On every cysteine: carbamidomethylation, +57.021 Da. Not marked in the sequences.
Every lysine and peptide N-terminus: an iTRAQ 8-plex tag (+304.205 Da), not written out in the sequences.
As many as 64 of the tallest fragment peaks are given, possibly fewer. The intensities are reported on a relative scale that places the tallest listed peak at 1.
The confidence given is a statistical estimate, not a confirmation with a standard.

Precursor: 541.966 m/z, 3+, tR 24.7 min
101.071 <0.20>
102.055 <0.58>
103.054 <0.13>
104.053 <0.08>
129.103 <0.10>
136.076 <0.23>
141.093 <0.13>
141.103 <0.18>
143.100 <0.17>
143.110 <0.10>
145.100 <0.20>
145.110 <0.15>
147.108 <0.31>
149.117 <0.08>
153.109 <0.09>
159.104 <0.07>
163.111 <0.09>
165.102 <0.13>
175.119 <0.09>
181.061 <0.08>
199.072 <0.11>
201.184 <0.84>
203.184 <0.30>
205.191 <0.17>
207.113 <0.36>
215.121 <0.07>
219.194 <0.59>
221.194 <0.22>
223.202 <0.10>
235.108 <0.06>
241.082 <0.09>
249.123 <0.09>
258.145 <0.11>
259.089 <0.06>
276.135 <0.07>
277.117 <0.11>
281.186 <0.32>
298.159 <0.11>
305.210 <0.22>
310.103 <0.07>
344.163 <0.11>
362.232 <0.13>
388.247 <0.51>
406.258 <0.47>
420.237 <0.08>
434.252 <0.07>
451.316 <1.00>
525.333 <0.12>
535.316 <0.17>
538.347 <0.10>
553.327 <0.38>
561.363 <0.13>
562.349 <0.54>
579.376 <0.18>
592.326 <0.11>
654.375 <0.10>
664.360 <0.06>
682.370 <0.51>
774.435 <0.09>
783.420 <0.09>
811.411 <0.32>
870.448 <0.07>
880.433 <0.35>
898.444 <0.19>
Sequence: TFQ[+0.9840]ESFQK [99%]
PTMs: deamidation on Q3; Elemental formula: C60[13C]14H114N16[15N]2O22; Cleavages seen: 7 of 7; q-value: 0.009; Protein: Carbamoyl phosphate synthase large chain (pyrA, B0JWX7)
Identified fragments: 101.071 -> immonium Q | 102.055 -> immonium E | 305.210 -> intact tag | 406.258 -> b1 | 451.316 -> y1 | 525.333 -> a2 | 535.316 -> b2-H2O | 553.327 -> b2 | 561.363 -> y2-H2O | 562.349 -> y2-NH3 | 579.376 -> y2 | 654.375 -> a3 | 664.360 -> b3-H2O | 682.370 -> b3 | 783.420 -> a4 | 811.411 -> b4 | 870.448 -> a5 | 880.433 -> b5-H2O | 898.444 -> b5

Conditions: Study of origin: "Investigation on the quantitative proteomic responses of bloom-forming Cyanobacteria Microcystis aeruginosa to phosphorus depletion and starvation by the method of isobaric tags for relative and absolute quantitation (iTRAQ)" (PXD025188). Sample organism: Microcystis aeruginosa. The study asks how phosphorus limitation changes the proteome of the bloom-forming cyanobacterium Microcystis aeruginosa FACHB-905 and its microcystin production. Cultures were grown for 7 days at 5.4, 0.054 or 0 mg/L phosphorus, and biological replicates were combined in one 8-plex iTRAQ experiment. The runs are the 15 SCX fractions of that single labelled mixture. Experimental condition: strain: FACHB-905; material: cells; medium: BG-11 with varied phosphorus; time: 7 days; mixed conditions: phosphorus 5.4 mg/L (2 replicates), 0.054 mg/L (3 replicates), 0 mg/L (3 replicates); fraction: SCX fraction 7. Digestion enzyme: trypsin. Fragmentation: HCD; instrument: Q Exactive HF.